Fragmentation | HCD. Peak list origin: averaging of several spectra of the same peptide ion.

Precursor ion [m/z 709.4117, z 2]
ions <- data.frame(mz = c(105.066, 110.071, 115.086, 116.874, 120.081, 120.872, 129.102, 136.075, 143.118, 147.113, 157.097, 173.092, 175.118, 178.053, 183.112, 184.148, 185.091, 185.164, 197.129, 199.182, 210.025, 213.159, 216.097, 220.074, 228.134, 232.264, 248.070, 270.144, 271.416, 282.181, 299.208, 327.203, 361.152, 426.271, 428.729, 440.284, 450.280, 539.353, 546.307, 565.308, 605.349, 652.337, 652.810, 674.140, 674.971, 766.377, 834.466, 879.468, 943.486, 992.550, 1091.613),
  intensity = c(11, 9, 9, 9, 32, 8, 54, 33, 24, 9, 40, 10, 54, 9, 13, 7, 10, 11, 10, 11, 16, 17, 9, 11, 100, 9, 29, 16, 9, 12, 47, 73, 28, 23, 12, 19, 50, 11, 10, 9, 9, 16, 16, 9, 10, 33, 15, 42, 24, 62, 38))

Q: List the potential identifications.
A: GVAVVIINSN[+0.9840]FKR (99%)

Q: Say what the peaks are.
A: 175.118 y1, 450.280 y3, 565.308 y4, 652.337 y5, 766.377 y6, 879.468 y7, 992.550 y8, 1091.613 y9, 546.307 y9++, 157.097 b2, 228.134 b3, 327.203 b4, 426.271 b5, 539.353 b6, 129.102 a2, 299.208 a4, 185.164 internal VI-CO, 213.159 internal VI, 440.284 internal VIIN, 120.081 immonium F